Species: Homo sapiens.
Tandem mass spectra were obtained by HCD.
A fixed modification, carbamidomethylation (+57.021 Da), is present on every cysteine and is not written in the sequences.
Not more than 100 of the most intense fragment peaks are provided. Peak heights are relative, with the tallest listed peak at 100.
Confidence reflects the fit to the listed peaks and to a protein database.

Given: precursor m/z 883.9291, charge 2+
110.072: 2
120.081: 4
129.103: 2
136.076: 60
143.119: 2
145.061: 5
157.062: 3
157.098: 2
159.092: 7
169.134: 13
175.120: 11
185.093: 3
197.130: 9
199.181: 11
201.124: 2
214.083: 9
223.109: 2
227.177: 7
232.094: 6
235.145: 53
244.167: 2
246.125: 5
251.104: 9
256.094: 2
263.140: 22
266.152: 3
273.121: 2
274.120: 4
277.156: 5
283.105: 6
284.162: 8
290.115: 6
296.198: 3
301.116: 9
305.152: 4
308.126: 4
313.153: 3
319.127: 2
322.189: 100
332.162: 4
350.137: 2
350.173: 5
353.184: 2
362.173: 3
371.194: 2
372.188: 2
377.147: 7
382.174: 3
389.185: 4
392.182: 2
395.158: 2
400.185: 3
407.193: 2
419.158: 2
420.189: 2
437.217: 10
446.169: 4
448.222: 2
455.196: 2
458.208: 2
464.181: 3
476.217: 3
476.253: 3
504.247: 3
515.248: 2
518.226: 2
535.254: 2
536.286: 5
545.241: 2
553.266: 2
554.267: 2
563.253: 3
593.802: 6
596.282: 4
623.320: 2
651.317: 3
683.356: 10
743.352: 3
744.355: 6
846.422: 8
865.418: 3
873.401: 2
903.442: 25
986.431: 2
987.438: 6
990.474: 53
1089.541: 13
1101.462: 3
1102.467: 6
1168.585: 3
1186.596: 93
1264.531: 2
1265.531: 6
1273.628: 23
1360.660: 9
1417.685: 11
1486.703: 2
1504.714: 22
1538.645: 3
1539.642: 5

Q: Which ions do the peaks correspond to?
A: 120.081 is F immonium, 136.076 is Y immonium, 145.061 is int(SG), 157.098 is int(SP-CO), 169.134 is int(PV-CO), 175.120 is y1+, 185.093 is int(SP), 197.130 is int(PV), 214.083 is int(SGS-H2O), 223.109 is int(YS-CO), 232.094 is int(SGS), 235.145 is a2+, 251.104 is int(YS), 263.140 is b2+, 266.152 is int(SPV-H2O), 284.162 is int(SPV), 290.115 is int(YSG-H2O), 308.126 is int(YSG), 319.127 is int(SGSS), 322.189 is y2+, 332.162 is b3-H2O+, 350.173 is b3+, 362.173 is int(FVD), 371.194 is int(SSPV), 389.185 is b4-H2O+, 395.158 is int(YSGS), 407.193 is b4+, 420.189 is y3-NH3+, 437.217 is y3+, 455.196 is int(SGYF), 476.217 is b5-H2O+, 504.247 is int(PVSGY), 536.286 is y4+, 563.253 is b6-H2O+, 593.802 is y10++, 651.317 is int(PVSGYF), 683.356 is y5+, 744.355 is y14-NH3++, 846.422 is y6+, 903.442 is y7+, 990.474 is y8+, 1089.541 is y9+, 1168.585 is y10-H2O+, 1186.596 is y10+, 1273.628 is y11+, 1360.660 is y12+, 1417.685 is y13+, 1486.703 is y14-H2O+, 1504.714 is y14+

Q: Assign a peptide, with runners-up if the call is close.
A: VYSGSSPVSGYFVDFR (confidence 99%)

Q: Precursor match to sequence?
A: Calculated m/z 883.9229 implies an error of +7.1 ppm.

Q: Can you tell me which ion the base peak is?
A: At m/z 322.189: y2+, corresponding to the last 2 residues (FR), charge 1+.